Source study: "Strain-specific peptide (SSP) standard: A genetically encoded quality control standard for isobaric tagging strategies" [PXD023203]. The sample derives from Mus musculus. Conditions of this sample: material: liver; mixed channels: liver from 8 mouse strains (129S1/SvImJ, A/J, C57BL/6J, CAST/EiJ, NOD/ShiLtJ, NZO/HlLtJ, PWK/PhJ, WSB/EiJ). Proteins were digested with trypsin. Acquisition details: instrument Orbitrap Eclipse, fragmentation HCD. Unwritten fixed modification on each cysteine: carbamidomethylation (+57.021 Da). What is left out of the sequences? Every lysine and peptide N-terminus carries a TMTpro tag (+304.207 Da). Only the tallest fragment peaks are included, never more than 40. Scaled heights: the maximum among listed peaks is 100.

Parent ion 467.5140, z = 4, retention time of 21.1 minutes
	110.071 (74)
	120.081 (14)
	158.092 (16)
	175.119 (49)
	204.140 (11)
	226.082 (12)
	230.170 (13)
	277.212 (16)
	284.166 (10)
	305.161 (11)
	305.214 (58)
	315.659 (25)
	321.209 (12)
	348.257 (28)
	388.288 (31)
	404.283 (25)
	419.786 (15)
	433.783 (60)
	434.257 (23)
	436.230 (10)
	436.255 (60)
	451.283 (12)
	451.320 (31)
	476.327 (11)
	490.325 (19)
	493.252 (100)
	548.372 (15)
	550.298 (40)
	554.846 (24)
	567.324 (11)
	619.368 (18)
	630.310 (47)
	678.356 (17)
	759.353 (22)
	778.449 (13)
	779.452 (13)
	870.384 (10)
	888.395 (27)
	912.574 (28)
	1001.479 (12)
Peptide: EKIEEHGNFR
Reliability: 99%
Alternatives: none close
Mods: only the fixed ones; Mass error: +1.3 ppm; Share of listed intensity explained: 59%; Bonds covered: 8 of 9; Measured neutral mass: 1866.027 Da; Residues the ladder does not order: N8-F9
Peak labels: immonium H (110.071) | immonium F (120.081) | y1-NH3 (158.092) | y1 (175.119) | y2-NH3 (305.161) | tag ion (305.214) | y5 2+ (315.659) | b2 2+ (433.783) | b1 (434.257) | y3 (436.230) | b3 2+ (490.325) | y4 (493.252) | b4 2+ (554.846) | b5 2+ (619.368) | y5 (630.310) | y6 (759.353) | y7-H2O (870.384) | y7 (888.395) | y8 (1001.479)